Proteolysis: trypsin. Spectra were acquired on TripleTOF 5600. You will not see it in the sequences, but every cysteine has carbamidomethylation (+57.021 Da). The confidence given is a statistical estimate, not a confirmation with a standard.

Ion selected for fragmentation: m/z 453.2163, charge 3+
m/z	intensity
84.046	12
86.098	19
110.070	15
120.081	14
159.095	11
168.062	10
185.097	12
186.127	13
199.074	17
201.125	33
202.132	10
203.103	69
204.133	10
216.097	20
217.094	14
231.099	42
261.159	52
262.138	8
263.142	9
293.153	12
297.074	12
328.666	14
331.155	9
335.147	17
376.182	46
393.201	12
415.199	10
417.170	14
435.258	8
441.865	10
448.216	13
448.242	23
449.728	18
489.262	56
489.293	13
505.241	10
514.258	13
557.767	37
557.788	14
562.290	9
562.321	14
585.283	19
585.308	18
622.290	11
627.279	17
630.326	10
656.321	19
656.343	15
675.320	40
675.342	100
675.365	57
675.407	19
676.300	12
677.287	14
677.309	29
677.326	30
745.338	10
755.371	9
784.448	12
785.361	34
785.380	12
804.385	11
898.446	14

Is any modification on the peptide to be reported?
Negative.

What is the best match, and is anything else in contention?
- NESELEAHLCR 0.90

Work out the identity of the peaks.
86.098  Imm-L/I
110.070  Imm-H
216.097  a2
293.153  y4++
328.666  y5++
335.147  y2
448.242  y3
449.728  y7++
505.241  y8-H2O++
514.258  y8++
557.767  y9++
585.283  y4
622.290  y10++
656.321  y5
785.380  y6
898.446  y7

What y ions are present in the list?
y2, y3, y4, y5, y6, y7, y8, y9 and y10.

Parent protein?
Cytoskeleton-associated protein 5 (CKAP5, Q14008), residues 1786 to 1796.